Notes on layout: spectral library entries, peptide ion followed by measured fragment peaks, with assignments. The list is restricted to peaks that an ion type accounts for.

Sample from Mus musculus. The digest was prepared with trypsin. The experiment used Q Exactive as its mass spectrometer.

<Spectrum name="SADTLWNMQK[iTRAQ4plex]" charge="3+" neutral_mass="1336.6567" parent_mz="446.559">
<x>159.092 291.215 402.247 131.082 159.077 419.274 550.315 401.264 357.140 375.151 664.358 274.103 104.053 647.331 145.108 470.224 833.410 270.108 288.119 488.235 460.240 850.437</x>
<ab>100 96 79 72 38 36 33 28 27 22 19 18 18 16 14 11 8 8 8 7 6 6</ab>
<assignment>"Imm-W" "y1" "y2-NH3" "a2" "b2" "y2" "y3" "y2-H2O" "b4-H2O" "b4" "y4" "b3" "Imm-M" "y4-NH3" "whole tag" "b5-H2O" "y5-NH3" "int. ADT-H2O" "int. ADT" "b5" "a5" "y5"</assignment>
</Spectrum>
How sure: 99%

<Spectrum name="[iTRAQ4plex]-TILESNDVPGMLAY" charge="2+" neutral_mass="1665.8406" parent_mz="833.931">
<x>917.469 155.082 601.368 286.122 472.326 1016.540 359.241 136.076 246.158 900.445 399.206 145.109 182.081 253.118 444.332 104.053 802.448 688.401 185.128 988.547 998.521 670.388 127.086 899.459 1170.611 317.108 157.133</x>
<ab>100 55 51 50 40 36 28 21 17 16 13 12 11 10 10 9 8 8 8 8 7 7 6 6 5 5 5</ab>
<assignment>"b7" "int. PG" "b4" "int. PGM" "b3" "b8" "b2" "Imm-Y" "b1" "b7-NH3" "int. PGML" "whole tag" "y1" "y2" "a3" "Imm-M" "b6" "b5" "int. LA" "a8" "b8-H2O" "b5-H2O" "int. PG-CO" "b7-H2O" "b10" "int. SND" "int. LA-CO"</assignment>
</Spectrum>
How sure: 99%

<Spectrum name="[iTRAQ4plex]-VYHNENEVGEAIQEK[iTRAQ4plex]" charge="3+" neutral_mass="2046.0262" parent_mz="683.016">
<x>451.218 515.739 291.215 531.289 329.675 394.196 420.257 918.502 548.316 442.704 544.300 661.401 516.305 732.438 258.108 530.306 507.226 402.247 1030.471 658.345 145.108 110.071 272.653 407.241 787.387 244.093 901.424 187.071 593.785 102.055 506.733 226.082 565.273 1017.570 244.178 442.210 201.087 301.129 265.656 252.109 1002.475</x>
<ab>100 95 84 79 76 68 63 51 49 45 43 37 35 35 35 33 29 29 27 26 26 25 25 23 23 22 22 21 14 13 12 12 12 10 10 9 9 8 8 8 8</ab>
<assignment>"b6++" "b7++" "y1" "y3-NH3" "b4++" "b5++" "y2" "y7" "y3" "b6-NH3++" "b3" "y4" "a3" "y5" "int. QE" "y3-H2O" "b7-NH3++" "y2-H2O" "b7" "b4" "whole tag" "Imm-H" "b3++" "b2" "b5" "int. NE" "b6" "int. GE" "b9++" "Imm-E" "b7-H2O++" "int. NE-H2O" "b8++" "y8" "b1" "b6-H2O++" "int. EA" "int. YH" "y3-H2O++" "int. HN" "a7"</assignment>
</Spectrum>
How sure: 99%

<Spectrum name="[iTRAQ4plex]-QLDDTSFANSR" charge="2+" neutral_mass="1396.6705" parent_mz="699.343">
<x>782.379 145.108 273.168 897.405 175.119 1125.516 1012.434 501.280 262.151 616.306 245.172 120.081 245.124 359.166 158.092 386.253 690.827 681.331 786.372 484.253 804.390 594.300 599.278 447.231 765.360 764.368 879.395 933.438 376.193 717.353 995.416 202.082 231.060 235.107 880.385 186.087 112.087 333.155 273.119</x>
<ab>100 70 61 59 56 48 26 25 25 23 23 22 19 18 18 17 15 15 14 11 10 9 9 8 8 7 7 7 7 6 5 5 5 5 5 5 5 5 4</ab>
<assignment>"y7" "whole tag" "b1" "y8" "y1" "y10" "y9" "b3" "y2" "b4" "a1" "Imm-F" "y2-NH3" "y3-NH3" "y1-NH3" "b2" "p-NH3++" "y6" "b6-H2O" "b3-NH3" "b6" "y5" "b4-NH3" "y4" "y7-NH3" "y7-H2O" "y8-H2O" "b7-H2O" "y3" "b5" "y9-NH3" "int. NS" "int. DD" "int. SF" "y8-NH3" "int. AN" "Imm-R-NH3" "int. FAN" "int. ANS"</assignment>
</Spectrum>
How sure: 99%

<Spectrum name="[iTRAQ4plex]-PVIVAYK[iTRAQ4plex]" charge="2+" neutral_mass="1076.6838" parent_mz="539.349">
<x>525.316 454.278 291.215 454.315 341.231 737.469 553.384 313.236 145.108 426.320 242.162 836.536 136.076 624.427 525.389 213.160 284.197 787.486 274.188</x>
<ab>100 90 83 53 45 42 36 30 26 21 19 18 16 12 6 6 6 5 5</ab>
<assignment>"y3" "y2" "y1" "b3" "b2" "y5" "b4" "a2" "whole tag" "a3" "b1" "y6" "Imm-Y" "b5" "a4" "int. VI" "int. IVA" "b6" "y1-NH3"</assignment>
</Spectrum>
How sure: 98%

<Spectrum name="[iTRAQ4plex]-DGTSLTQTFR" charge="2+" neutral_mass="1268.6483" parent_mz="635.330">
<x>1010.526 175.119 260.136 852.457 652.342 145.108 505.238 487.227 618.323 400.195 120.081 701.359 765.426 158.092 626.327 305.161 600.313 953.506 322.187 719.370 230.113 590.328 406.208 418.205 551.294 390.211 423.235 847.428 930.465 992.516 212.103 534.267 477.243</x>
<ab>100 67 46 40 30 26 25 22 21 20 19 19 19 18 18 17 15 15 13 12 12 12 12 11 11 10 10 10 9 9 8 7 6</ab>
<assignment>"y9" "y1" "b1" "y7" "y5" "whole tag" "b4" "b4-H2O" "b5" "b3-H2O" "Imm-F" "b6-H2O" "y6" "y1-NH3" "p-H2O++" "y2-NH3" "b5-H2O" "y8" "y2" "b6" "int. TQ" "a5" "y3-NH3" "b3" "y4" "a3" "y3" "b7" "b8-H2O" "y9-H2O" "int. TQ-H2O" "y4-NH3" "a4"</assignment>
</Spectrum>
How sure: 99%